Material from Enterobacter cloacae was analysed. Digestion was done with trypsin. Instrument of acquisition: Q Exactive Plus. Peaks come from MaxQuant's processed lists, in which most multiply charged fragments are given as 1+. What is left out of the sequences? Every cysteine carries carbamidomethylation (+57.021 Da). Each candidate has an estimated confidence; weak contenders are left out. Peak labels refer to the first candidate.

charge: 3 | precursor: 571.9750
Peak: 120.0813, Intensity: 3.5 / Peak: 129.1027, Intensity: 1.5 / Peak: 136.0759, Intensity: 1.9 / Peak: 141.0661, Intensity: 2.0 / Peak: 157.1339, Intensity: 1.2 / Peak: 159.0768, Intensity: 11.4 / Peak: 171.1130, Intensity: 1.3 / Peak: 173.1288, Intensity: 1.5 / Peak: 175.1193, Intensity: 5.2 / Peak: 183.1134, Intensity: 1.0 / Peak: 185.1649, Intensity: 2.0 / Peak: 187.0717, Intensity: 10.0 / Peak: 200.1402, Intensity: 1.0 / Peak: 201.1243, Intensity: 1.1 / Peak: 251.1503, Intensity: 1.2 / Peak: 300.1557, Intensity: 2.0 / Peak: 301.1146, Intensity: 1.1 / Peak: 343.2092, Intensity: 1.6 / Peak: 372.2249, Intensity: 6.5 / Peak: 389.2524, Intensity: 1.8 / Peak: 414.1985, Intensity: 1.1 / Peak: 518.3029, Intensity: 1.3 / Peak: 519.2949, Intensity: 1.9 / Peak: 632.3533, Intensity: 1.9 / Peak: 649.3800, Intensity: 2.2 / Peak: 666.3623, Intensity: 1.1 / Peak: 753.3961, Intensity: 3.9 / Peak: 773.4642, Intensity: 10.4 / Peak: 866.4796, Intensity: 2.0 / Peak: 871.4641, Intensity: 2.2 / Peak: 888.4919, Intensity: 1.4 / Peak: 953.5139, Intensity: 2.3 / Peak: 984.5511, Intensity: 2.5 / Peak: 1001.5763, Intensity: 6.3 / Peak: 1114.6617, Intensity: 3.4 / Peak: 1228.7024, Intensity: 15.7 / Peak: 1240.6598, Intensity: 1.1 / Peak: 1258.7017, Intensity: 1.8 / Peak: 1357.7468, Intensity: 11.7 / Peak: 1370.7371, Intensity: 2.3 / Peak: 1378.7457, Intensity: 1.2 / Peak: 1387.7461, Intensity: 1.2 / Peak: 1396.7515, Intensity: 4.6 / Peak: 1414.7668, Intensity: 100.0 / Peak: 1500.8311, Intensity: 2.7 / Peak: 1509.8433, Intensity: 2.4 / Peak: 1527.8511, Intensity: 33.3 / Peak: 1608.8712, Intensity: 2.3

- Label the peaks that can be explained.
  y(1)+ at 175.12 | y(3)+ at 389.25 | y(6)+ at 773.46 | y(7)+ at 888.49 | y(8)+ at 1001.58 | y(9)+ at 1114.66 | y(10)+ at 1228.70 | y(11)+ at 1357.75 | y(12)+ at 1414.77 | y(13)+ at 1527.85 | b(2)+ at 187.07 | b(3)+ at 300.16 | y(3)-NH3+ at 372.22 | y(7)-NH3+ at 871.46 | y(8)-NH3+ at 984.55 | y(12)-H2O+ at 1396.75 | y(13)-H2O+ at 1509.84 | a(2)+ at 159.08 | LG internal at 171.11 | GEN internal at 301.11 | LGEN internal at 414.20

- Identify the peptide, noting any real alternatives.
  DALGENILDRVETIR - 99%

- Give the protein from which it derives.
  Phosphoenolpyruvate carboxylase (ppc, A0AAW6NL08), residues 25 to 39.

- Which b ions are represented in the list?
  b2 and b3.

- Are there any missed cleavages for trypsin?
  Yes: after R10 (1 in all).

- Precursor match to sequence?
  -1.5 ppm, based on a calculated m/z of 571.9758.